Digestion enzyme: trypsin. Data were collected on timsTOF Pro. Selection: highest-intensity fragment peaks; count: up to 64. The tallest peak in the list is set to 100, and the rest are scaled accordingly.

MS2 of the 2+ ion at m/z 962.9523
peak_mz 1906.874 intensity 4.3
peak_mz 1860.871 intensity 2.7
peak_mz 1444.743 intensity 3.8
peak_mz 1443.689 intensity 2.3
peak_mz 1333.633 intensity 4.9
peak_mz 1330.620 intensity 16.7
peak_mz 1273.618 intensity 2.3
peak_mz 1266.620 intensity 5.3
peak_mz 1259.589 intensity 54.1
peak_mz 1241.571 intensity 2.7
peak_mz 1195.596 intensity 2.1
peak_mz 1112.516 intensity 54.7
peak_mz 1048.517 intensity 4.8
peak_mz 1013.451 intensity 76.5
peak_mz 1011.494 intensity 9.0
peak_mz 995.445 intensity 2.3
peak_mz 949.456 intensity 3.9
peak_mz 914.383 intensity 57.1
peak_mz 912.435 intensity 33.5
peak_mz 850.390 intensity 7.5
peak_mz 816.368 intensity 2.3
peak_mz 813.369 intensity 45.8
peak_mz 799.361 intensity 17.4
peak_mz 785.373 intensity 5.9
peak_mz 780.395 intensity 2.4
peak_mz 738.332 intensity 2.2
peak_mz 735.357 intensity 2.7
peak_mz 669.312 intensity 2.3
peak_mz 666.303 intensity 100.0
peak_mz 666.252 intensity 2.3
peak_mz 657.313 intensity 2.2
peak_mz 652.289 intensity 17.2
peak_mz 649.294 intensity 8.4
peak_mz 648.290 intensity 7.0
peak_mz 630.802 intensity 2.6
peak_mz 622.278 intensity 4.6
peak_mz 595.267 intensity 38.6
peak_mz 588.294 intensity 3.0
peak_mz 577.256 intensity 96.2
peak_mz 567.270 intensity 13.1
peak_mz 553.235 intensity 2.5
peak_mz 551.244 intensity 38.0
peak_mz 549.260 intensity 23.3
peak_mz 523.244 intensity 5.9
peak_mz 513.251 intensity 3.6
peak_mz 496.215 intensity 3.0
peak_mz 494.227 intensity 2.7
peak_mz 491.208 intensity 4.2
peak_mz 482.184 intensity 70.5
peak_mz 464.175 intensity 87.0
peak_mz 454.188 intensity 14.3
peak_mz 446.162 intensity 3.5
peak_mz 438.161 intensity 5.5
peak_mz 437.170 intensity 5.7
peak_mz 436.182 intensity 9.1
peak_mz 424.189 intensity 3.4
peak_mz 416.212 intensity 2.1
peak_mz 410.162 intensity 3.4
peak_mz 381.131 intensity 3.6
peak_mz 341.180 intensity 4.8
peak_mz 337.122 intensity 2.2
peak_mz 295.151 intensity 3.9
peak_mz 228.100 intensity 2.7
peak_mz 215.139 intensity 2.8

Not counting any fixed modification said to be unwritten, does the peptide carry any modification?
Yes, report cyclisation to pyroglutamate on the N-terminus and oxidation on M17.

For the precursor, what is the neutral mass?
1923.890 Da, calculated as (m/z − 1.00728) × 2.

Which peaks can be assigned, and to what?
494.23 = y_4 | 551.24 = y_5 | 652.29 = y_6 | 799.36 = y_7 | 914.38 = y_8 | 1013.45 = y_9 | 1112.52 = y_10 | 1259.59 = y_11 | 1330.62 = y_12 | 1443.69 = y_13 | 482.18 = b_5 | 595.27 = b_6 | 666.30 = b_7 | 813.37 = b_8 | 912.44 = b_9 | 1011.49 = b_10 | 588.29 = y_6-64 | 735.36 = y_7-64 | 949.46 = y_9-64 | 995.45 = y_9-18 | 1048.52 = y_10-64 | 1241.57 = y_11-18 | 1266.62 = y_12-64 | 850.39 = y_16-17(2+) | 464.18 = b_5-18 | 577.26 = b_6-18 | 648.29 = b_7-18 | 454.19 = a_5 | 567.27 = a_6 | 785.37 = a_8 | 215.14 = TI internal

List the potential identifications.
  (pyro)-QPDGTIAFVVDFTGAEM(ox)K | 99%

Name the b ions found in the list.
b5, b6, b7, b8, b9 and b10.

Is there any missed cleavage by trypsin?
Count: 0.

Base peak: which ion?
m/z 666.303 is identified as b_7, representing the first 7 residues (QPDGTIA), charge 1+.